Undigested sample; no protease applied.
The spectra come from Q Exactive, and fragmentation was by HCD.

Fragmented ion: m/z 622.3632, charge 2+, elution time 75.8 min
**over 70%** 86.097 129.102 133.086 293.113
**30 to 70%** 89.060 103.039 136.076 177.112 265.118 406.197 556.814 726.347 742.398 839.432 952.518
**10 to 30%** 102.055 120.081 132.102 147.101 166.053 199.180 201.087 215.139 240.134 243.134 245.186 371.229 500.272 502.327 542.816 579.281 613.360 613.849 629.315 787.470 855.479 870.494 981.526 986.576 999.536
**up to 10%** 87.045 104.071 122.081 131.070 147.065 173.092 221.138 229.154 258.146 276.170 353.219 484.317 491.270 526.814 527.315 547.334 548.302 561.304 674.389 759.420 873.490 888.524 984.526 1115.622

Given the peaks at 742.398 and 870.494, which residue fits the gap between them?
A gap of 128.096 fits lysine (K), residue mass 128.095.

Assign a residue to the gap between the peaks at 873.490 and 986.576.
The spacing of 113.086 matches leucine or isoleucine (L/I), whose residue mass is 113.084.

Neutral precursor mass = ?
1242.712 Da, calculated as (m/z − 1.00728) × 2.

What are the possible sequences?
KEIEELKELL
Assignment confidence: 99%

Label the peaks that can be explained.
{"86.097": "L/I immonium", "102.055": "E immonium", "132.102": "y1", "240.134": "b2-H2O", "245.186": "y2", "258.146": "b2", "353.219": "b3-H2O", "371.229": "b3", "484.317": "y4-H2O", "491.270": "b8-H2O(2+)", "500.272": "b4", "502.327": "y4", "548.302": "b9-NH3(2+)", "556.814": "b9(2+)", "613.360": "parent-H2O(2+)", "613.849": "parent-NH3(2+)", "629.315": "b5", "742.398": "b6", "855.479": "y7-H2O", "870.494": "b7", "873.490": "y7", "981.526": "b8-H2O", "986.576": "y8", "999.536": "b8", "1115.622": "y9"}
Apparently also in the isolation window: YELLFKEGVM(ox) (2+), giving y1 166.053, b2 293.113, b3 406.197, y5 579.281, y6 726.347, y7 839.432, y8 952.518